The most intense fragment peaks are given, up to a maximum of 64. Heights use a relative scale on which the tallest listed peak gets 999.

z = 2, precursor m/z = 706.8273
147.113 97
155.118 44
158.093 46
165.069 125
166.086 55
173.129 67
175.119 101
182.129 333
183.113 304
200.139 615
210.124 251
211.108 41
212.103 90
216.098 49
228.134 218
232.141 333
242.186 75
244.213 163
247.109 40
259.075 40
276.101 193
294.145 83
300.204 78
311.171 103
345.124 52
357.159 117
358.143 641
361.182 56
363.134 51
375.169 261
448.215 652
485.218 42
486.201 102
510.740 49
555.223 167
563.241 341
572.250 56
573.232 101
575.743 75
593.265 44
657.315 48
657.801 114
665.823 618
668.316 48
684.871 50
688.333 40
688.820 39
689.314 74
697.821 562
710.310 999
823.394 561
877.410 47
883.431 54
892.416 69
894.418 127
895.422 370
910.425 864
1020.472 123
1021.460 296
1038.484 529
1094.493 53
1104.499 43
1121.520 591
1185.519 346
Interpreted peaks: 175.119 y1+ +R; 232.141 y2+ +G; 361.182 y3+ +E; 448.215 y4+ +S; 563.241 y5+ +D; 710.310 y6+ +F; 823.394 y7+ +I; 910.425 y8+ +S; 1038.484 y9+ +Q; 1185.519 y10+ +M(ox); 593.265 y10++; 228.134 b2+ +QV; 375.169 b3+ +M(ox); 158.093 y1-NH3+; 892.416 y8-H2O+; 1020.472 y9-H2O+; 1021.460 y9-NH3+; 510.740 y9-H2O++; 1121.520 y10-CH4SO+; 210.124 b2-H2O+; 211.108 b2-NH3+; 311.171 b3-CH4SO+; 357.159 b3-H2O+; 358.143 b3-NH3+; 485.218 b4-H2O+; 486.201 b4-NH3+; 572.250 b5-H2O+; 573.232 b5-NH3+; 200.139 a2+; 697.821 precursor-H2O++; 216.098 internal QS; 247.109 internal VM(ox); 276.101 internal M(ox)Q; 345.124 internal M(ox)QS-H2O; 363.134 internal M(ox)QS
Proposed peptide: QVM(ox)QSIFDSEGR (firm)
Modifications: oxidation on M3
Precursor error: -0.1 ppm
Explained intensity: 73%
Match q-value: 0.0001
Protein match: Uncharacterized protein (EHI_035980, C4M7F7)
Residues: 332-343
Organism: Entamoeba histolytica
Neutral mass: 1411.640 Da

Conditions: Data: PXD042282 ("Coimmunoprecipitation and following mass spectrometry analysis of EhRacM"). Sample origin: Entamoeba histolytica HM-1:IMSS. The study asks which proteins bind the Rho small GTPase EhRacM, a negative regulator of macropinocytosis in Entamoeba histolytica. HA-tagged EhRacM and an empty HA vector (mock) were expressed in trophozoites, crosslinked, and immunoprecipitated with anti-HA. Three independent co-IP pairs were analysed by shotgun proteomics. Experimental condition: strain: HM-1:IMSS; material: trophozoites; genotype: empty vector (pEhEx-HA mock); treatment: DSP crosslinking; medium: BIS medium; extract: anti-HA co-immunoprecipitation eluate. Digest: trypsin. The measurements were made on Orbitrap Fusion Lumos.